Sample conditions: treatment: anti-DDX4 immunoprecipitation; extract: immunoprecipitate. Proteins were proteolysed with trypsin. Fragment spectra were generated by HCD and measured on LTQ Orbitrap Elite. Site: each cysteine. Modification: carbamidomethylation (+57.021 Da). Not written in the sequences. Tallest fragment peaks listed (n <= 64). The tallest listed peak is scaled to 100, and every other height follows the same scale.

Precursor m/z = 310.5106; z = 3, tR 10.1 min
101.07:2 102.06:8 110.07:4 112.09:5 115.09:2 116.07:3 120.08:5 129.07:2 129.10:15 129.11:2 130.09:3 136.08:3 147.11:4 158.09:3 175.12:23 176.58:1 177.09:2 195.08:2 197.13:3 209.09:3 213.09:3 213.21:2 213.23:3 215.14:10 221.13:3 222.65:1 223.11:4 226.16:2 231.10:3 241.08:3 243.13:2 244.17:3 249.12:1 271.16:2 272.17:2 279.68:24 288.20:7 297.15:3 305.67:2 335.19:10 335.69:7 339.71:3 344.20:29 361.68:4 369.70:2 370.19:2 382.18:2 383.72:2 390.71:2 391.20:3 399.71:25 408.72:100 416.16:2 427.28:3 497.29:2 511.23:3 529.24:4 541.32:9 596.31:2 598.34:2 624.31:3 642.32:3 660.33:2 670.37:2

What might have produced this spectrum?
LEENRLR (prob. 0.99)

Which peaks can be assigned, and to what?
408.72: y6++, 344.20: y5++, 399.71: y6-H2O++, 279.68: y4++, 175.12: y1, 335.19: y5-H2O++, 215.14: a2, 541.32: y4-NH3, 102.06: immonium E, 335.69: y5-NH3++, 288.20: y2, 112.09: immonium R-NH3, 529.24: int(EENR), 158.09: y1-NH3, 427.28: y3-NH3, 642.32: b5, 624.31: b5-H2O, 271.16: y4-NH3++, 670.37: y5-NH3, 129.11: immonium R, 243.13: b2, 222.65: y3++

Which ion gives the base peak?
You are looking at y6++ at m/z 408.72, which corresponds to the last 6 residues (EENRLR), charge 2+.

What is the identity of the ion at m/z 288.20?
The ion y2 accounts for m/z 288.20: the last 2 residues (LR), charge 1+.

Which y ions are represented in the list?
y1, y2, y3, y4, y5 and y6.

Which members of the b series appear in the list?
b2 and b5.